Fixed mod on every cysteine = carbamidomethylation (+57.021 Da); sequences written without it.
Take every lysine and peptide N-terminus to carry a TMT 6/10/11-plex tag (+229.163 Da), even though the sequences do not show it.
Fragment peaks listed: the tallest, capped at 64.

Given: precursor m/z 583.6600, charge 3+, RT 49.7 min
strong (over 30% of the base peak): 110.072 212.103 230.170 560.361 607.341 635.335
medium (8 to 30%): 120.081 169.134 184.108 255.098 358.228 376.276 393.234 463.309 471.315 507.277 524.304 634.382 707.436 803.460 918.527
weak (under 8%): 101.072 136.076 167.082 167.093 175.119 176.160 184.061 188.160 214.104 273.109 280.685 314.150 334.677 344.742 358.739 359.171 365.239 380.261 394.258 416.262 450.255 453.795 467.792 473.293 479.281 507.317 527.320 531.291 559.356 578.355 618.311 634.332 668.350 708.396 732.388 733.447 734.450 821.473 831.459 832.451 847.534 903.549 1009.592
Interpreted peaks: 376.276 (y1), 463.309 (y2), 560.361 (y3), 280.685 (y3^2), 707.436 (y4), 821.473 (y5), 918.527 (y6), 393.234 (b1), 450.255 (b2), 507.277 (b3), 635.335 (b4), 732.388 (b5), 831.459 (b6), 803.460 (y5-18), 618.311 (b4-17), 365.239 (a1), 479.281 (a3), 607.341 (a4), 184.108 (internal PN-28), 212.103 (internal PN), 359.171 (internal PNF), 101.072 (Q immonium), 120.081 (F immonium), 136.076 (Y immonium), 230.170 (tag ion)
Interpretation: YGGQPVPNFPSK, very likely
Mods: only the fixed ones | Share of listed intensity explained: 64% | Bonds covered: 11 of 11 | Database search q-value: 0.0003 | Species: Mus musculus | Neutral mass: 1747.958 Da | Residues the ladder does not order: none

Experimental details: organism=Mus musculus. Experimental condition: material: skeletal muscle. Proteins were proteolysed with trypsin. MS used: Q Exactive HF.